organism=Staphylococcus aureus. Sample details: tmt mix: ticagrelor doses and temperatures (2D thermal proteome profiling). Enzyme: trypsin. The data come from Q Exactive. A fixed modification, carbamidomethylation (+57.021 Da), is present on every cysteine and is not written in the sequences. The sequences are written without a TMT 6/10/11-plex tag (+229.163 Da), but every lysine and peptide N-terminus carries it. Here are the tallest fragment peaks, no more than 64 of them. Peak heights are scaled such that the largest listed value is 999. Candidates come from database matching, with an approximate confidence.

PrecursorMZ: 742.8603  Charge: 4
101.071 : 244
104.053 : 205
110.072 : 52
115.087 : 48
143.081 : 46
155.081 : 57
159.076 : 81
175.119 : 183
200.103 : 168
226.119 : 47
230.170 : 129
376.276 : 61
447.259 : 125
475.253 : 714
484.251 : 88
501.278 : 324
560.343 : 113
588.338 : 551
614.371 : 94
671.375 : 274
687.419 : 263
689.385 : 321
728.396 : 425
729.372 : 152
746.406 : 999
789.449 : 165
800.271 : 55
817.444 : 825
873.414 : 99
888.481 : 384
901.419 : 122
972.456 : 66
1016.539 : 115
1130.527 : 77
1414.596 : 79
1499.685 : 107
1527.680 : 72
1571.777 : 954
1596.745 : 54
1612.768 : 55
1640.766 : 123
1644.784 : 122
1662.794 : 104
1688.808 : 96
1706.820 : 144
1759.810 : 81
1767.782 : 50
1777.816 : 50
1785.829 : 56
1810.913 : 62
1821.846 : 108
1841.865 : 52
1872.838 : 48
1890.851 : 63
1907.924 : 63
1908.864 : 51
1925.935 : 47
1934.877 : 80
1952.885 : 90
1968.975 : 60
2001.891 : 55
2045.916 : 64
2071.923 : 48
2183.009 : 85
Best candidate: NMITGAAQMDGGILVVSAADGPMPQTR plus a calcium ion in place of two protons (+37.947 Da), site not determined
Match probability: 90%
Not ruled out: nothing close
Source protein: Elongation factor Tu (tuf, P64028); Measured neutral mass: 2967.412 Da
Fragment assignments: 101.071 is Imm-Q | 104.053 is Imm-M | 115.087 is int. AA-CO | 143.081 is int. AA | 155.081 is int. GP | 159.076 is int. TG | 175.119 is y1 | 200.103 is int. AQ | 226.119 is int. PQ | 230.170 is cleaved tag | 447.259 is a2 | 475.253 is b2 | 484.251 is y4-NH3 | 501.278 is y4 | 560.343 is a3 | 588.338 is b3 | 671.375 is b4-H2O | 689.385 is b4 | 728.396 is b5-H2O | 729.372 is y6 | 746.406 is b5 | 789.449 is a6 | 817.444 is b6 | 888.481 is b7 | 901.419 is y8 | 972.456 is y9 | 1016.539 is b8 | 1130.527 is y11 | 1414.596 is b12 | 1499.685 is a13 | 1527.680 is b13 | 1612.768 is a14 | 1640.766 is b14 | 1821.846 is y18 | 1907.924 is b17-H2O | 1925.935 is b17 | 1934.877 is y19-H2O | 1952.885 is y19